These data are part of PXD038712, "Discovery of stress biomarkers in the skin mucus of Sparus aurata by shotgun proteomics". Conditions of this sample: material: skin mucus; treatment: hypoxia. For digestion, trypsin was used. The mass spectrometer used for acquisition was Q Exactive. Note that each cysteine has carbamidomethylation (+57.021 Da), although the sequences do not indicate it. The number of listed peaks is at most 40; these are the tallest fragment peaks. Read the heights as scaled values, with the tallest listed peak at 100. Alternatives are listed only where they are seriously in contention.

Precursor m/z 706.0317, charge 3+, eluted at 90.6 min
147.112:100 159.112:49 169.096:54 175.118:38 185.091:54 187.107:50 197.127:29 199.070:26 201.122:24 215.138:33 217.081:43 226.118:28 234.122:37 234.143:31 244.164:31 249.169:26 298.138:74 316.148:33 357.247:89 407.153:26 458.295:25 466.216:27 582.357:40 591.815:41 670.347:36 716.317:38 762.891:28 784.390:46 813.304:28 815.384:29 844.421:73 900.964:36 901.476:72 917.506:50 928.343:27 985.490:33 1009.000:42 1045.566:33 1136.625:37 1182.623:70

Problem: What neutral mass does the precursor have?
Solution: A neutral mass of 2115.073 Da follows from (m/z − 1.00728) × 3.

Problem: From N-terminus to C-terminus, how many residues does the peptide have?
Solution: Number of residues: 18.

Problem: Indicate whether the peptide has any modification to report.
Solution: Negative.

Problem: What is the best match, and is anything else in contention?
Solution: VSEIYDQVHQSMIQTPIK (confidence 99%)

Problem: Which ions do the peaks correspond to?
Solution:
147.112  y1
159.112  a2
169.096  b2-H2O
187.107  b2
199.070  internal SE-H2O
217.081  internal SE
298.138  b3-H2O
316.148  b3
357.247  y3
407.153  internal YDQ
458.295  y4
591.815  y10^2
762.891  y13^2
844.421  y14^2
900.964  y15^2
917.506  y8
985.490  b17^2
1009.000  y17^2
1045.566  y9
1182.623  y10